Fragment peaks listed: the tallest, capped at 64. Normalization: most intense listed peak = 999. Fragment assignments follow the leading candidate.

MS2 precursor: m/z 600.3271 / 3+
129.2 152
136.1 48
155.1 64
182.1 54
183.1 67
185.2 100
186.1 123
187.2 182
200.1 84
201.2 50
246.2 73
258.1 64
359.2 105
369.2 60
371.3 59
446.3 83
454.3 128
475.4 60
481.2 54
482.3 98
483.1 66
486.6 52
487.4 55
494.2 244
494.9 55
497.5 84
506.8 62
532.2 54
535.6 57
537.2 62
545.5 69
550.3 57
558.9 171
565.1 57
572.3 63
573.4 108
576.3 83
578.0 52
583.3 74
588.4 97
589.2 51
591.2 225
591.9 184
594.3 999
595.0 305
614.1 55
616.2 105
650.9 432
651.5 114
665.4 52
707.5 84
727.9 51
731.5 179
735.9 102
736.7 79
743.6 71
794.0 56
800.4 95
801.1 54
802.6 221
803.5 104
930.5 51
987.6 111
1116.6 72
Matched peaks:
- y2 +AR, 246.2
- y3 +L, 359.2
- y4 +S, 446.3
- y5 +V, 545.5
- y6 +A, 616.2
- y7 +D, 731.5
- y8 +A, 802.6
- y9 +K, 930.5
- y10 +G, 987.6
- y10(2+), 494.2
- y11 +E, 1116.6
- y11(2+), 558.9
- y13(2+) +LA, 650.9
- y14(2+) +I, 707.5
- y15(2+) +G, 735.9
- y16(2+) +E, 800.4
- b2 +QA, 200.1
- b2-18, 182.1
- b2-17, 183.1
- b4-17, 369.2
- b5-18, 481.2
- b5-17, 482.3
- b7-18, 665.4
- y8+i, 803.5
Peptide matches: {"QAEGILAEGKADAVSLAR": "secure, 99%"}
Mods: none
Precursor mass error: +0.6 ppm
Share of listed intensity explained: 39%
Bond coverage: 14 of 17
Residues whose order the peaks leave open: Q1-A2, L6-A7, A17-R18

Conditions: The sample was taken from Methylorubrum extorquens PA1. Digestion of the proteins employed trypsin. Note that the data were acquired on Orbitrap Fusion with HCD fragmentation. Fragment m/z values are accurate only to about 0.5.